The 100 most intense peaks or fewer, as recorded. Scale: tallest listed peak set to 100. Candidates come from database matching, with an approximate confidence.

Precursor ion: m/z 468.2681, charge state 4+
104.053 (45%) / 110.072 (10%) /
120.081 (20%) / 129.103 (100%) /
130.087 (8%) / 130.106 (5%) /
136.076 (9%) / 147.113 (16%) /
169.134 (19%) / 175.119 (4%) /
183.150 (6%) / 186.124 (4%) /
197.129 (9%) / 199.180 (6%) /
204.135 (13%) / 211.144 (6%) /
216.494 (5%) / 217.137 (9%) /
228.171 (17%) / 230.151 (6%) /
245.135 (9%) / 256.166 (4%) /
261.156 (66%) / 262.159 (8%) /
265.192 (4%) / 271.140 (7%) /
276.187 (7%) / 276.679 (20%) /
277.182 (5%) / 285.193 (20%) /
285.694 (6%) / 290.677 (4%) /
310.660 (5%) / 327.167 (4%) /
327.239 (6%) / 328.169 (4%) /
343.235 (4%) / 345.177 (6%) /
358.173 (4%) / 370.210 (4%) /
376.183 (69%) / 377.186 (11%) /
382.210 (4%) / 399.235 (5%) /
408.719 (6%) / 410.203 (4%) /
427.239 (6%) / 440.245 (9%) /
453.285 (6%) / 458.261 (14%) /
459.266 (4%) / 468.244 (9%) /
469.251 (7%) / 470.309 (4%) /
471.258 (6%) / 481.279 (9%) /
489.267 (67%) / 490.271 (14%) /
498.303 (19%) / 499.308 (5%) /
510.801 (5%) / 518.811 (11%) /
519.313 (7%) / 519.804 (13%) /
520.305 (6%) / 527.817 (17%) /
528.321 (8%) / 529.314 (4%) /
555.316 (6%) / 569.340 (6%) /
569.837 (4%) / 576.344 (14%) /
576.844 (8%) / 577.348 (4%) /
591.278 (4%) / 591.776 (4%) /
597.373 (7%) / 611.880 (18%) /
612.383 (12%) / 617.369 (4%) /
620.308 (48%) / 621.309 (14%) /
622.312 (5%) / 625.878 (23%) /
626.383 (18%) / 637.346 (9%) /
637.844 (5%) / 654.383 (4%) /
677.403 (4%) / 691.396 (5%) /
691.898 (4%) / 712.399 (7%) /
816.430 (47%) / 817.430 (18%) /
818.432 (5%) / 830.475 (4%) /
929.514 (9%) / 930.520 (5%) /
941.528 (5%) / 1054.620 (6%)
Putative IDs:
1) VKVNGVDTKLPVMLDGGK: high
Chemical formula: C82H144N22O25S
Monoisotopic mass: 1869.0394 Da
Error: +2.1 ppm
Backbone bonds with an ion: 14 of 17
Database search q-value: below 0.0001
Protein match: Mucin-2 (Fcgbp, E9Q9C6)
Taxon: Mus musculus
Precursor neutral mass: 1869.043 Da
Stretches of unproven order: V1-K2, N4-G5, T8-K9
Fragment ions: 147.113 = y1, 204.135 = y2, 261.156 = y3, 376.183 = y4, 489.267 = y5, 245.135 = y5^2, 620.308 = y6, 310.660 = y6^2, 816.430 = y8, 408.719 = y8^2, 929.514 = y9, 637.346 = y12^2, 458.261 = y13^3, 228.171 = b2, 327.239 = b3, 498.303 = b5, 597.373 = b6, 712.399 = b7, 1054.620 = b10, 527.817 = b10^2, 576.344 = b11^2, 625.878 = b12^2, 691.396 = b13^2, 129.103 = y1-18, 130.087 = y1-17, 186.124 = y2-18, 358.173 = y4-18, 471.258 = y5-18, 211.144 = b2-17, 481.279 = b5-17, 290.677 = b6-17^2, 518.811 = b10-18^2, 617.369 = b12-17^2, 470.309 = a5, 169.134 = int. PV-28, 197.129 = int. PV, 230.151 = int. TK, 271.140 = int. VNG, 327.167 = int. DTK-18, 328.169 = int. PVM, 343.235 = int. TKL, 345.177 = int. DTK, 370.210 = int. VNGV, 399.235 = int. KVNG, 104.053 = imm(M), 130.106 = y1-18 isotope, 262.159 = y3 isotope, 377.186 = y4 isotope, 490.271 = y5 isotope, 499.308 = b5 isotope, 519.313 = b10-18^2 isotope, 528.321 = b10^2 isotope, 576.844 = b11^2 isotope, 577.348 = b11^2 2nd isotope, 621.309 = y6 isotope, 622.312 = y6 2nd isotope, 626.383 = b12^2 isotope, 637.844 = y12^2 isotope, 691.898 = b13^2 isotope, 817.430 = y8 isotope, 818.432 = y8 2nd isotope, 930.520 = y9 isotope

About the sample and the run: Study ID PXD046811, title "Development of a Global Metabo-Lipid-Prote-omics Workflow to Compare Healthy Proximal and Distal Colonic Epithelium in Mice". Sample: Mus musculus. Proximal and distal colonic epithelium of healthy wild-type mice were compared using a combined metabolomics, lipidomics and proteomics workflow. Each colon region was sampled from four mice in three biopsies each. The proteomics data are label-free. MTBE/MeOH/NH4Cl extraction; protein pellet lysed in urea, reduced, alkylated, trypsin digested, C18 desalted; nanoLC Q Exactive HF-X, DDA, positive mode. Sample details: genotype: wild type; health: healthy. Proteolysis was carried out with trypsin. Measured on Q Exactive HF-X (HCD).